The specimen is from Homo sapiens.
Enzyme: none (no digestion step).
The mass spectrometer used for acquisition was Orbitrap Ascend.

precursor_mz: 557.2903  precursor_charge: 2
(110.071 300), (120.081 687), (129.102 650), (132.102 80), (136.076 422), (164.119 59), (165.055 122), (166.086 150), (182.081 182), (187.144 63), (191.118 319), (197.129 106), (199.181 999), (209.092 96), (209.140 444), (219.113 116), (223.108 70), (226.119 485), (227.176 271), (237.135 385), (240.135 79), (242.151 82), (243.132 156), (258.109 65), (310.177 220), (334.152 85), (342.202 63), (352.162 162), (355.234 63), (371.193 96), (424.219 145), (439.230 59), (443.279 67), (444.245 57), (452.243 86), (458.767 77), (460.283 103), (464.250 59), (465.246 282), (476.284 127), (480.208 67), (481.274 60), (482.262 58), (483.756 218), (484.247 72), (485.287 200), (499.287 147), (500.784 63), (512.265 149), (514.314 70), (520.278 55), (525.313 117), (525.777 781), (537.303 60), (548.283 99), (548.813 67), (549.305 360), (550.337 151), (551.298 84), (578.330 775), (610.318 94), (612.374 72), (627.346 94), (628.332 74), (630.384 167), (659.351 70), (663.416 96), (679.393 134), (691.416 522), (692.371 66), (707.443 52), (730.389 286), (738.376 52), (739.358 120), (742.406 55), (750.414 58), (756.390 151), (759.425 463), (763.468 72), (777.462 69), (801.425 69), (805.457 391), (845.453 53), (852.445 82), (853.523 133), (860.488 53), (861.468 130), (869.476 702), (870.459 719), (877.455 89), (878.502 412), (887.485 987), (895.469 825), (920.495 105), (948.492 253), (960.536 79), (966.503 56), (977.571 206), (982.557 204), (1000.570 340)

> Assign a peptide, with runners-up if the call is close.
FASEKKWAF [confident, 99%]

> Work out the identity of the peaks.
895.469 (y7), 120.081 (imm F), 191.118 (a2), 948.492 (b8), 483.756 (y8++), 166.086 (y1), 679.393 (y5), 219.113 (b2), 920.495 (a8), 548.283 (precursor-H2O++), 877.455 (b7), 551.298 (y4), 439.230 (b7++), 966.503 (y8)
Further peaks fit a co-eluting peptide: HVDLLINKY [z=2] - 182.081 (y1), 237.135 (b2), 310.177 (y2), 352.162 (b3), 424.219 (y3), 465.246 (b4), 537.303 (y4), 578.330 (b5), 691.416 (b6), 763.468 (y6), 805.457 (b7), 878.502 (y7), 977.571 (y8)